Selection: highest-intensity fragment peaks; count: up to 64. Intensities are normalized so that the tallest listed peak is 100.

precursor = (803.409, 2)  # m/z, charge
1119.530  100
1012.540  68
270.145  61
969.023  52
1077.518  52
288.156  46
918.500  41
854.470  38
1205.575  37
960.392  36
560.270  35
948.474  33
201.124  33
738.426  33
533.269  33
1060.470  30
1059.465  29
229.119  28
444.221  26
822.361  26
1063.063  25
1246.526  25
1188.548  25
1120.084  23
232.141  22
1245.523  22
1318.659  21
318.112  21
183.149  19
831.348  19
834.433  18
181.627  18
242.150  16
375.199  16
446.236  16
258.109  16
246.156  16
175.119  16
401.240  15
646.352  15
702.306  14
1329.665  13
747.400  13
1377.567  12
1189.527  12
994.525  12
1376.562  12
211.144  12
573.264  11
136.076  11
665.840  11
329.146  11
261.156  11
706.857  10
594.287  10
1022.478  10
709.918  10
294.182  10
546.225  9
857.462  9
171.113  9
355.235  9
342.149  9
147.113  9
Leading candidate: SSILQENSTLSANNK [very strong, 99%]
Modified residues: none; Explained intensity: 30%; Bonds covered: 12 of 14; Stretches of unproven order: S1-I3
Marked peaks: 270.145 = b3-H2O; 1077.518 = y10; 288.156 = b3; 1205.575 = y11; 948.474 = y9; 533.269 = y5; 1188.548 = y11-NH3; 1318.659 = y12; 834.433 = y8; 375.199 = y3; 446.236 = y4; 401.240 = b4; 646.352 = y6; 747.400 = y7; 261.156 = y2; 594.287 = y11-H2O 2+; 355.235 = internal-ILQ; 147.113 = y1

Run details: The analysed material came from Cricetulus griseus. The protease used was trypsin. Fragmentation by HCD; spectra measured on Orbitrap Eclipse.